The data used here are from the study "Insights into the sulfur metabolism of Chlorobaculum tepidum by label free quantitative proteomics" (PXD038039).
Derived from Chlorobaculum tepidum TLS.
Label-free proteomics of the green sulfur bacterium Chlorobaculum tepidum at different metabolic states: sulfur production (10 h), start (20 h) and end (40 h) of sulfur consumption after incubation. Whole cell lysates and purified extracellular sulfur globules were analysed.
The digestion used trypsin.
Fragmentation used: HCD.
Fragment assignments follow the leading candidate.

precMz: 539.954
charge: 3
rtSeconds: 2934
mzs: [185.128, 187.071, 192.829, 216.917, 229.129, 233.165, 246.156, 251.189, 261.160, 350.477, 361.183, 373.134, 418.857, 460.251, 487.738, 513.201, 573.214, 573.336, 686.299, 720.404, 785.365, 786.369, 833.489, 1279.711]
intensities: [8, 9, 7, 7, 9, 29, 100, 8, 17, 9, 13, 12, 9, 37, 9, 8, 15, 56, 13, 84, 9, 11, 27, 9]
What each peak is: 246.156 y2 +AR | 361.183 y3 +D | 460.251 y4 +V | 573.336 y5 +I | 720.404 y6 +F | 833.489 y7 +I | 185.128 b2 +AI | 686.299 b7 | 785.365 b8 +V | 229.129 y2-NH3 | 187.071 int(DA) | 233.165 int(IF-CO) | 261.160 int(IF) | 373.134 int(DADA)
Candidates, best first:
- AIEDADAVIFIVDAR: 99%
Share of listed intensity explained: 82%
Bonds covered: 8 of 14
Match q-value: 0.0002
Taxon: Chlorobaculum tepidum